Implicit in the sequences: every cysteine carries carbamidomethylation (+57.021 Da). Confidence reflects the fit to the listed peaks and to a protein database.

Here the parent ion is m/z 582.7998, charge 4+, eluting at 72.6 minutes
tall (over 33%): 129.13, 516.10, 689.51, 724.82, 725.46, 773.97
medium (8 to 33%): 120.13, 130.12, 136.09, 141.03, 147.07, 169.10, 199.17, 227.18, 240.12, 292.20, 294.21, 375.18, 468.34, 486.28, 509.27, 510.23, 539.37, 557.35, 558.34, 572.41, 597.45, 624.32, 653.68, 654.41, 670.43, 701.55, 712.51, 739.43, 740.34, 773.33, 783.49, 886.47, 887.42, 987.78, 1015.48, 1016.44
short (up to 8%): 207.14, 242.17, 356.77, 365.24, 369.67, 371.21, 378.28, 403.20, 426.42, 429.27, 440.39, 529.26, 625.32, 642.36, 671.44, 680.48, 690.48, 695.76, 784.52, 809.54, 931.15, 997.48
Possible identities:
#1 IIKLEDAPAAYKEFDDGSAFK (prob. 0.99)
Molecular formula: C107H162N24O34
Calculated mass: 2327.1685 Da
Error: +0.7 ppm
Share of listed intensity explained: 67%
Backbone bonds with an ion: 18 of 20
Stretches of unproven order: G17-S18
Matched peaks:
516.10 → y14(3+)
129.13 → y1-H2O
689.51 → y12(2+)
724.82 → y13(2+)
199.17 → a2
1015.48 → y9
572.41 → y10(2+)
624.32 → y6
783.49 → b7
773.33 → y14(2+)
886.47 → y8
739.43 → y7
509.27 → y5
120.13 → imm. F
147.07 → y1
987.78 → y18(2+)
712.51 → b6
1016.44 → y9 13C
136.09 → imm. Y
653.68 → y11(2+)
294.21 → y2
701.55 → y19(3+)
227.18 → b2
887.42 → y8 13C
597.45 → b5
468.34 → b4
740.34 → y7 13C
440.39 → a4
356.77 → b6(2+)
931.15 → y17(2+)
784.52 → b7 13C
997.48 → y9-H2O
625.32 → y6 13C
680.48 → y12-H2O(2+)
365.24 → y3

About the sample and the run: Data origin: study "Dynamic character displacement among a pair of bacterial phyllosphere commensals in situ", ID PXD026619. Species in the dataset: Rhizobium sp. Leaf68 and Sphingomonas sp. Leaf257. Cell pellets lysed in urea with sonication, reduced, alkylated, trypsin digested, C18 desalted; analysed by nanoUPLC on Orbitrap Fusion Tribrid, 3% ACN/0.1% FA resolubilization. The proteins underwent trypsin digestion. The mass spectrometer used was Orbitrap Fusion, with HCD as the fragmentation method. Fragment m/z values are accurate only to about 0.5.